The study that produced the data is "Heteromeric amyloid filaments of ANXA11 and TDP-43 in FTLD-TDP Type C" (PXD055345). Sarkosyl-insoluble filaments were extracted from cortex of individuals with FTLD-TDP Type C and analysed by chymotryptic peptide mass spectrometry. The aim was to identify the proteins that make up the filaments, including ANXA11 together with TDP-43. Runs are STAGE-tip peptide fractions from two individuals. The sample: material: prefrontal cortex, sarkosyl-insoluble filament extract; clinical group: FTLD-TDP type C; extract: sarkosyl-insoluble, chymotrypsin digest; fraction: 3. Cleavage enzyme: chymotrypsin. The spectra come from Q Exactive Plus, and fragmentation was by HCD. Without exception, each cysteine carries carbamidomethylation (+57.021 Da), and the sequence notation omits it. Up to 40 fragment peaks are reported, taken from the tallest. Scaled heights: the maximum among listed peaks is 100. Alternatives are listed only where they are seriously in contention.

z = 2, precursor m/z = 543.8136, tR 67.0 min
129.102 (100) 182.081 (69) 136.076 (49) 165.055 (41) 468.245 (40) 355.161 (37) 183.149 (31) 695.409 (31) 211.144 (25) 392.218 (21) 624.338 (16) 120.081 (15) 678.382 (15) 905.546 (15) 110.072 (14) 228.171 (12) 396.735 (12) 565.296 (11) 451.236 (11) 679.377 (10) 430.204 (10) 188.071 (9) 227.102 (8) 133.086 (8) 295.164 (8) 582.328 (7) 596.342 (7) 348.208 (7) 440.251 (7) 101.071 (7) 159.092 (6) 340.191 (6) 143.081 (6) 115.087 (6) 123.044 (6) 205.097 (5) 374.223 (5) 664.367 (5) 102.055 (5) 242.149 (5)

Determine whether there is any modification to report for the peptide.
None.

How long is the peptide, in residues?
It has 9 residues.

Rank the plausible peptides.
VKPEQLPIY, probability 98%

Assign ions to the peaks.
ion	m/z
Q immonium	101.07
E immonium	102.06
Y immonium	136.08
y1	182.08
b2-NH3	211.14
b2	228.17
y2	295.16
b6++	348.21
internal PEQ	355.16
y3	392.22
b7++	396.74
internal PEQL	468.25
b5-NH3	565.30
b5	582.33
b6-NH3	678.38
b6	695.41
b8	905.55

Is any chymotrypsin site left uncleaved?
None were missed.

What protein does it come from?
MICOS complex subunit MIC27 (APOOL, Q6UXV4), residues 36 to 44.

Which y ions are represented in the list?
y1, y2 and y3.

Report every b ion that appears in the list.
b2, b5, b6, b7 and b8.